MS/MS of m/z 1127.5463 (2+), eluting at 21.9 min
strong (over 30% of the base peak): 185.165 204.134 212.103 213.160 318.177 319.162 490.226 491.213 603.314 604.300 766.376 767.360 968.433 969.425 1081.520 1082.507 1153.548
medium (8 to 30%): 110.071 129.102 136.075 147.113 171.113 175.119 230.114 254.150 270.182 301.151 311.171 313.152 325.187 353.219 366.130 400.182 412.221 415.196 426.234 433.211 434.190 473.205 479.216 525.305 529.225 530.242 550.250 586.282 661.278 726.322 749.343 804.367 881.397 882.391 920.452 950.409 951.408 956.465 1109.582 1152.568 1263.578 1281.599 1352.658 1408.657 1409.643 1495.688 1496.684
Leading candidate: VIGTATSESGAQAISDYLGDNGK (prob. 0.99)
Modified residues: none
Calculated monoisotopic mass: 2253.0761 Da
Intensity explained: 58%
Bonds covered: 15 of 22
Source protein: 3-oxoacyl-[acyl-carrier-protein] reductase FabG (fabG, Q9KQH7)
Peak annotations:
147.113,y(1)
204.134,y(2)
318.177,y(3)
433.211,y(4)
490.226,y(5)
603.314,y(6)
766.376,y(7)
881.397,y(8)
968.433,y(9)
1081.520,y(10)
1152.568,y(11)
1408.657,y(14)
1495.688,y(15)
213.160,b(2)
270.182,b(3)
129.102,y(1)-H2O
301.151,y(3)-NH3
415.196,y(4)-H2O
473.205,y(5)-NH3
586.282,y(6)-NH3
749.343,y(7)-NH3
950.409,y(9)-H2O
951.408,y(9)-NH3
1263.578,y(12)-NH3
804.367,y(16)-NH3(2+)
353.219,b(4)-H2O
525.305,b(6)-H2O
956.465,b(11)-H2O
185.165,a(2)
171.113,internal IG
212.103,internal GTA-H2O
230.114,internal GTA
366.130,internal SDY
400.182,internal LGDN
479.216,internal ISDY
136.075,imm(Y)
1496.684,y(15) 13C

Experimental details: The sample was obtained from Vibrio cholerae O1 biovar El Tor str. N16961. Sample details: strain: N16961; material: membrane fraction; fraction: gel band 10. The peptides result from digestion with trypsin. The experiment used Orbitrap Fusion Lumos as its mass spectrometer.